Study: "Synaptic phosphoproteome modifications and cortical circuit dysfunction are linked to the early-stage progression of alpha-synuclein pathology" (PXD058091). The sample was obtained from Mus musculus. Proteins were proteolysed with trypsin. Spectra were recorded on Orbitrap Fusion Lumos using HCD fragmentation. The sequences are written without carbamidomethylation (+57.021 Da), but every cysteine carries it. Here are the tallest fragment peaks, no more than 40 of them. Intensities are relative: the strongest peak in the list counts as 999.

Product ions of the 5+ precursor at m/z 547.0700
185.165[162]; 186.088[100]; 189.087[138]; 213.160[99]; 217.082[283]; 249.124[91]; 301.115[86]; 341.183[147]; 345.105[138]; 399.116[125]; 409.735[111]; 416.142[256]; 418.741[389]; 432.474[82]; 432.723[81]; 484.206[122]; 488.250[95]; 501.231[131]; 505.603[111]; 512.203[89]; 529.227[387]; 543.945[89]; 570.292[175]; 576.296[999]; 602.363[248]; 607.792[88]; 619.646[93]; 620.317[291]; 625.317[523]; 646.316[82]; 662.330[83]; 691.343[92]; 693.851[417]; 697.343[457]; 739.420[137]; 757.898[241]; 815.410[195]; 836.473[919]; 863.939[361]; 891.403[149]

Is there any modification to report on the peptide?
Nope.

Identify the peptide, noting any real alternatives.
ANDDLLSEFPDKFGSCVPHTTRPK (very high, 99%)

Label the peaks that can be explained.
y5	602.363
y6	739.420
y7	836.473
y7++	418.741
y11++	620.317
y12++	693.851
y13++	757.898
y13+++	505.603
y14++	815.410
y14+++	543.945
y15++	863.939
y15+++	576.296
y16+++	625.317
y18+++	697.343
b2	186.088
b3	301.115
b4	416.142
b5	529.227
y7-H2O++	409.735
b4-NH3	399.116
b5-NH3	512.203
a5	501.231
internal SE-CO	189.087
internal SE	217.082
internal PDK	341.183
internal NDD	345.105
internal FPDK	488.250